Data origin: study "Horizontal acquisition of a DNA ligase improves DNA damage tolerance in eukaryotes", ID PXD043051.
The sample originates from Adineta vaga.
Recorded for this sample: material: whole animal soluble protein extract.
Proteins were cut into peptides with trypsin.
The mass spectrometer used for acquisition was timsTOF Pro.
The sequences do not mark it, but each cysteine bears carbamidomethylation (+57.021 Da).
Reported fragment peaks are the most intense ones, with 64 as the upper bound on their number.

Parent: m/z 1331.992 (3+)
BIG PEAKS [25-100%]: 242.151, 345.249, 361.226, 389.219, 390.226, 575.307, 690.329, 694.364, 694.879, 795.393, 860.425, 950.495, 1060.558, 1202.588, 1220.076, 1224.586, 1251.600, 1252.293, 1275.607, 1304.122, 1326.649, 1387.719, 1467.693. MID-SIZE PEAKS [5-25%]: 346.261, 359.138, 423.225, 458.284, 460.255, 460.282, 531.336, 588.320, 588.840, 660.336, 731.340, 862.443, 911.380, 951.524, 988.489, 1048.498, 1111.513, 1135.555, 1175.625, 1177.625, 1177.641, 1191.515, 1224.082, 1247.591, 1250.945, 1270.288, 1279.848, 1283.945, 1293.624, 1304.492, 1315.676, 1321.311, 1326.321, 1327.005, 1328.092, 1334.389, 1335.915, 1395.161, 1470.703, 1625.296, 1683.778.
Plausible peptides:
1. GIAFPTCLSINNYICHFSPLVSDPDMILKDDDVVK, highly likely
Mods: only the fixed ones | Monoisotopic mass: 3992.9362 Da | Backbone bonds with an ion: 13 of 34 | Measured neutral mass: 3992.954 Da | Order not fixed by the main ion series: G1-A3, P5-L8, S9-I10, N11-C15, H16-S18, P19-V21, S22-D23, P24-D25, M26-K29, V33-K35
Marked peaks: 242.151 [b3], 345.249 [y3], 359.138 [int. PTC], 361.226 [a4], 389.219 [b4], 460.282 [y4], 575.307 [y5], 588.320 [y10(2+)], 690.329 [y6], 694.364 [y12(2+)], 795.393 [y14(2+)], 860.425 [b8], 1048.498 [b18(2+)], 1060.558 [b10], 1135.555 [y20(2+)], 1175.625 [y10], 1251.600 [y32(3+)], 1304.122 [b23(2+)], 1326.321 [p-17(3+)], 1326.649 [p-17(3+) isotope], 1387.719 [y12], 1467.693 [y25(2+)]